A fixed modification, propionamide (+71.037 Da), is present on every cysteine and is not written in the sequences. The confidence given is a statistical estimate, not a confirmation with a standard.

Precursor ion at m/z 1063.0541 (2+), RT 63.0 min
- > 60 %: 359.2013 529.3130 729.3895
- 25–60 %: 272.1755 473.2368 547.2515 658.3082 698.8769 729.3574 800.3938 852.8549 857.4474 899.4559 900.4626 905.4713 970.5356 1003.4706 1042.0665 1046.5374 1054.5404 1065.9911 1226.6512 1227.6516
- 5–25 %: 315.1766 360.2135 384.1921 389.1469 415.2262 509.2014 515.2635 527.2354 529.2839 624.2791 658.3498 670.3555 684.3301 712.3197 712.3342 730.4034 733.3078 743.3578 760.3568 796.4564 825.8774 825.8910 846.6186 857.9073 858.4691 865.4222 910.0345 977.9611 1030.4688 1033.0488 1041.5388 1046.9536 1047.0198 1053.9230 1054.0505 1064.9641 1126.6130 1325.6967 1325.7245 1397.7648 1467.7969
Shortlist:
#1 DVTR[+0.9840]GQAAVQQLQAEGLSPR (prob. 85%)
#2 DVTRGQ[+0.9840]AAVQQLQAEGLSPR (prob. 10%)
Theoretical neutral mass: 2124.0923 Da; Explained intensity: 47%; Cleavages seen: 13 of 19; Observed mass: 2124.094 Da; Order taken from the database: D1-T3, G5-Q6, G16-L17, P19-R20
Interpreted peaks (best match):
272.1755,y2
359.2013,y3
473.2368,b4
529.3130,y5
658.3082,b6
658.3498,y6
698.8769,y13++
712.3197,b7-NH3
729.3574,b7
729.3895,y7
800.3938,b8
857.4474,y8
899.4559,b9
905.4713,y17++
970.5356,y9
1054.0505,p-H2O++
1054.5404,p-NH3++
1226.6512,y11
1227.6516,y11 isotope
1325.7245,y12
1467.7969,y14

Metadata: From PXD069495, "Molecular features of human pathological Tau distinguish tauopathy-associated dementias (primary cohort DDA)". The sample derives from Homo sapiens. Recorded for this sample: material: cerebral cortex; clinical group: Alzheimer disease; extract: sarkosyl-insoluble fraction. Proteins were cut into peptides with trypsin. The data come from timsTOF Pro.